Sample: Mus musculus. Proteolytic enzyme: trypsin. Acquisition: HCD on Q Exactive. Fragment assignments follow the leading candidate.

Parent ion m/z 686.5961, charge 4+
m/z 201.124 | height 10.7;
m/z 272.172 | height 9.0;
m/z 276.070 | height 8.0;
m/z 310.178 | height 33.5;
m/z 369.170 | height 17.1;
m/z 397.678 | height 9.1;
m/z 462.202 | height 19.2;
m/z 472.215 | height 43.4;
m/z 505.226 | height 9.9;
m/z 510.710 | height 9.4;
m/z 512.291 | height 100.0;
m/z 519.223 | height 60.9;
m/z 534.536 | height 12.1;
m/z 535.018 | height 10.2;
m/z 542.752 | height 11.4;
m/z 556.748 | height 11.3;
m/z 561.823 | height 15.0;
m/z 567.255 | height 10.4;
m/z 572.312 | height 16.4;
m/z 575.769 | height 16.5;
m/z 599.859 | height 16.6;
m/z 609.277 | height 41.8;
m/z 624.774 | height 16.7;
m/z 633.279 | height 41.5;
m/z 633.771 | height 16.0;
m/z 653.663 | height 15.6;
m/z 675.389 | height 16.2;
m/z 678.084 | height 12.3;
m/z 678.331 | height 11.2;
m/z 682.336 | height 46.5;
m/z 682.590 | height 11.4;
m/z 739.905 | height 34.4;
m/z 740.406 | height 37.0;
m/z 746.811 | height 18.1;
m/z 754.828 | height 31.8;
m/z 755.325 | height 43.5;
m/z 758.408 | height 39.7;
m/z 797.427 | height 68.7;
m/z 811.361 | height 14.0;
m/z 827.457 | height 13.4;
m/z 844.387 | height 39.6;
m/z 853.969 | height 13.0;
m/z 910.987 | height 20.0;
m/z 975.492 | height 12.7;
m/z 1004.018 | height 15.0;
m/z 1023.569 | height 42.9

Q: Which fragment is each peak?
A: y10^2 = 512.29, y15^2 = 797.43, b9^2 = 519.22, parent-NH3^4 = 682.34, b13^2 iso1 = 755.33, b4 = 472.22, y10 = 1023.57, b5 = 609.28, b11^2 = 633.28, y14^2 iso1 = 740.41, y14^2 = 739.91, b13^2 = 754.83, y17^2 = 910.99, b8^2 = 462.20, b6^2 = 369.17, b11-NH3^2 = 624.77, b10^2 = 575.77, y13^2 = 675.39, y11^2 = 561.82, y19^2 = 1004.02, b14^2 = 811.36, y8 = 827.46, y16^2 = 853.97, y18^2 = 975.49, parent-NH3^4 iso1 = 682.59, b10-NH3^2 = 567.26, b9-NH3^2 = 510.71, b7^2 = 397.68, y2 = 272.17

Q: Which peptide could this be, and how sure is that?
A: AREDHQGENLDENLVPVAAAEGRPR - 99%

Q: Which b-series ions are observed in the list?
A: b4, b5, b6, b7, b8, b9, b10, b11, b13 and b14.

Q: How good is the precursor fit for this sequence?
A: Calc. m/z 686.5931, error +4.3 ppm.

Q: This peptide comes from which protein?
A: E3 ubiquitin-protein ligase AMFR (Amfr, Q9R049), residues 390 to 414.

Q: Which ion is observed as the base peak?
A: The ion observed at m/z 512.291 is y10^2. It represents the last 10 residues (PVAAAEGRPR), charge 2+.